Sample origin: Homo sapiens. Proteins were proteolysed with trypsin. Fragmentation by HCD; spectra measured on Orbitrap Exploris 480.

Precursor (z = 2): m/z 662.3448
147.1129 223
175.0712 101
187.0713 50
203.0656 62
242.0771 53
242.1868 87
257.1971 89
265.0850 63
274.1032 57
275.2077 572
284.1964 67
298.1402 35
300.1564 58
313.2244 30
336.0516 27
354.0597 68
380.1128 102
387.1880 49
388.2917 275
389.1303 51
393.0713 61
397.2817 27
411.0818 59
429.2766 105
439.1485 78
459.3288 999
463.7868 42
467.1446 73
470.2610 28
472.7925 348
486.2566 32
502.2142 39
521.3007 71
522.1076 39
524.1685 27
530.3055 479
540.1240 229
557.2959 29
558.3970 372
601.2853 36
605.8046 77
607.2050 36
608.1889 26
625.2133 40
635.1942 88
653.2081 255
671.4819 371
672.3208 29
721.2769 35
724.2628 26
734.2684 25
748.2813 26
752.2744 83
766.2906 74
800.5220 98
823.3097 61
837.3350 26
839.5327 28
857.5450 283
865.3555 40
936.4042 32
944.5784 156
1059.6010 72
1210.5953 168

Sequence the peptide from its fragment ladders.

The precursor at m/z 662.3448, charge 2+, has a neutral mass of 1322.675 Da.

y series | from C-terminus | start H2O + H+ (19.018):
y1 147.1129: +128.0951 = K
y2 275.2077: +128.0948 = K
y3 388.2917: +113.0840 = L/I
y4 459.3288: +71.0371 = A
y5 558.3970: +99.0682 = V
y6 671.4819: +113.0849 = L/I
y7 800.5220: +129.0401 = E
y8 857.5450: +57.0230 = G
y9 944.5784: +87.0334 = S
y10 1059.6010: +115.0226 = D
y11 1210.5953: +150.9943 = C(+47.98)
Whole peptide (MH+) minus the last y ion: 113.09 = L/I

b series read N-terminus first; origin at a proton (1.007):
b? 265.0850: +264.0777 = residues left unassigned
b? 380.1128: +115.0278 = D
b? 467.1446: +87.0318 = S
b? 524.1685: +57.0239 = G
b? 653.2081: +129.0396 = E
b? 766.2906: +113.0825 = L/I
b? 865.3555: +99.0649 = V
b? 936.4042: +71.0487 = A
From the last b ion to the whole peptide (MH+ - H2O): 369.27 = residues left unassigned

The matching peptide is LC(+47.98)DSGELVAIKK; 1322.675 Da is its calculated mass. The masses do not tell L from I, so that choice is not read from the ladders.

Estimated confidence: probable
Ion assignments:
y4 459.3288
y2 275.2077
y10++ 530.3055
y5 558.3970
y6 671.4819
y9++ 472.7925
y8 857.5450
y3 388.2917
b6 653.2081
y1 147.1129
y11 1210.5953
y9 944.5784
y8++ 429.2766
b3 380.1128
DS-CO internal 175.0712
y7 800.5220
y2-H2O 257.1971
b6-H2O 635.1942
IK internal 242.1868
a4 439.1485
y11++ 605.8046
b7 766.2906
b4 467.1446
y10 1059.6010
y10-H2O++ 521.3007
C(+47.98)DS internal 354.0597
LVA internal 284.1964
b2 265.0850
DS internal 203.0656
C(+47.98)DSG internal 411.0818
GEL internal 300.1564
SGE internal 274.1032
DSGE internal 389.1303
GE internal 187.0713
SGEL internal 387.1880
y9-H2O++ 463.7868
a6 625.2133
b8 865.3555
b9 936.4042
AIK internal 313.2244
y8-H2O 839.5327
C(+47.98)DS-H2O internal 336.0516
b5 524.1685
LVAI internal 397.2817
b7-H2O 748.2813